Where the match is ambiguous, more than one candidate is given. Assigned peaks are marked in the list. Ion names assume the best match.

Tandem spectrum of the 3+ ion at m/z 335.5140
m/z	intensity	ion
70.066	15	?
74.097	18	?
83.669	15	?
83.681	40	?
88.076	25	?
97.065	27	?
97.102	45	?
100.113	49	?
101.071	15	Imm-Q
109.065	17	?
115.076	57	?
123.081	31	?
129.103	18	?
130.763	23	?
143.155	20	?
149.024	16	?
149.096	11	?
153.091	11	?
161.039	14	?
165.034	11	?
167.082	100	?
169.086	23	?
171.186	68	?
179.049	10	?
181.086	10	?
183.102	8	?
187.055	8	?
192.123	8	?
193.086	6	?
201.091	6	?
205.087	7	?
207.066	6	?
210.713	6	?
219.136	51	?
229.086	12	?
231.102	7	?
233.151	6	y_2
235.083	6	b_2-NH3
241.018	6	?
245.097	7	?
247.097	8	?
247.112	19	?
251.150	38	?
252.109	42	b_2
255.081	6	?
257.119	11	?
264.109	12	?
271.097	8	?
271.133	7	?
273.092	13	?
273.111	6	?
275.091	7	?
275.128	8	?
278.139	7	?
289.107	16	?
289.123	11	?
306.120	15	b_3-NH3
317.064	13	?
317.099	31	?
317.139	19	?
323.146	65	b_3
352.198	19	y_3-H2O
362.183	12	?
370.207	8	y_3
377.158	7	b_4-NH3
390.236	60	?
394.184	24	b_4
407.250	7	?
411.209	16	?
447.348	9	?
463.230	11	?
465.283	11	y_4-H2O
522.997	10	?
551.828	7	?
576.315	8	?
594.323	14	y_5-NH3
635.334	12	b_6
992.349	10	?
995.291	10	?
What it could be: {"NHAAQLHTL": "99%"}
Modified residues: none | Molecular formula: C43H69N15O13 | Calculated monoisotopic mass: 1003.5199 Da | Error: +0.2 ppm | Cleavages seen: 5 of 8 | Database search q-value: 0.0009 | Organism: Homo sapiens

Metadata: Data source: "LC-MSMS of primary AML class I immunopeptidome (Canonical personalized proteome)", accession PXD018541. The sample material stems from Homo sapiens. These peptides were analyzed without prior protease digestion. The instrument in this experiment was Q Exactive HF.